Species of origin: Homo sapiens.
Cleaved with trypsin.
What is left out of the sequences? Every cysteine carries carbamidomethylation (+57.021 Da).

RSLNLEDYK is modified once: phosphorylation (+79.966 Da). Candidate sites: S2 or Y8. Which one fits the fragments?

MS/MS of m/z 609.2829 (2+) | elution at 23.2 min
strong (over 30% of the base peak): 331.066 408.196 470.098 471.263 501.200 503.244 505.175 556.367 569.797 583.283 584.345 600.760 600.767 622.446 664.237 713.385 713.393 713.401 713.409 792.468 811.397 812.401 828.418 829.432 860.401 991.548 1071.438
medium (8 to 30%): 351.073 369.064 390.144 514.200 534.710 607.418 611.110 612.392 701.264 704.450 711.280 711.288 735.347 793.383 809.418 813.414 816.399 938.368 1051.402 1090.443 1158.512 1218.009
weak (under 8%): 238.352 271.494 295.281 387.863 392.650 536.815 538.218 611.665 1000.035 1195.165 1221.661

ion(s): b4 at 471.263, b6 at 713.393 and b7 at 828.418 | fits: Y8 | does not fit: S2. The site is Y8: RSLNLEDY[Phospho]K.

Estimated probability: 0.99
Fragment assignments: 390.144 y2 | 505.175 y3 | 471.263 b4 | 584.345 b5 | 713.393 b6 | 828.418 b7 | 1071.438 b8 | 811.397 b7-NH3 | 600.767 parent-NH3^2